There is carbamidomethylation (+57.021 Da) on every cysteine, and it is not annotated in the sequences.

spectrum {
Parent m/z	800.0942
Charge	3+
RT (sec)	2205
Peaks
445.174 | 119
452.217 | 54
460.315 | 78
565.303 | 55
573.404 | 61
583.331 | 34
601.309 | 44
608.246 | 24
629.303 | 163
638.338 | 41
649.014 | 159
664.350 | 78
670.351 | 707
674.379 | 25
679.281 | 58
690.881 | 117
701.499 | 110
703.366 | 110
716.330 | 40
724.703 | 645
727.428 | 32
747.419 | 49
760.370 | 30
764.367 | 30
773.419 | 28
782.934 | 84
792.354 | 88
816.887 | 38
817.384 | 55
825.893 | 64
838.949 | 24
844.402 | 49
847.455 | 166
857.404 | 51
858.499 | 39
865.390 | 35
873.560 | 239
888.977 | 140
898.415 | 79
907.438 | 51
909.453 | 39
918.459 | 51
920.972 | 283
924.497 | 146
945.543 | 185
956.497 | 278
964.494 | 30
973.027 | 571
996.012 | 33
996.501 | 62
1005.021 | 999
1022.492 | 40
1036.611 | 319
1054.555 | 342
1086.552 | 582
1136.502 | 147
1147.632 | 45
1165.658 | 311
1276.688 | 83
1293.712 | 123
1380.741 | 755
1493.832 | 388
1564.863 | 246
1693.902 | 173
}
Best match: LIYPAM[Oxidation]EALSQEYGDKLTIVK
Reliability: almost certain, 99%
Close rivals: none found
Precursor error: +4.4 ppm | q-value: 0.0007 | Measured neutral mass: 2397.261 Da | Order not shown by the fragments: G14-D15, T18-K21
Annotated peaks: 1005.02 y18++; 1380.74 y12; 670.35 y18+++; 724.70 y19+++; 1086.55 y19++; 973.03 y18-CH4SO++; 1493.83 y13; 1054.56 y19-CH4SO++; 1036.61 y9; 1165.66 y10; 920.97 y16++; 956.50 y17++; 1564.86 y14; 873.56 y8; 1693.90 y15; 847.46 y15++; 629.30 int. PAM[Oxidation]EAL; 924.50 y17-CH4SO++; 888.98 y16-CH4SO++; 1293.71 y11; 445.17 int. PAM[Oxidation]E; 690.88 y12++; 701.50 y6; 782.93 y14++; 1276.69 y11-NH3; 460.32 y4; 996.50 y18-NH3++; 573.40 y5; 747.42 y13++; 1147.63 y10-H2O; 583.33 y10++; 996.01 y18-H2O++; 838.95 y15-NH3++

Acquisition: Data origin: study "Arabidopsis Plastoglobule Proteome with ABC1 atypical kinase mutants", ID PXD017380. The sample was obtained from Arabidopsis thaliana. Experimental condition: strain: Col-0; time: 2.5 weeks growth; medium: soil, 16 hour photoperiod. The enzyme used for digestion was trypsin. Analysis was carried out on Q Exactive.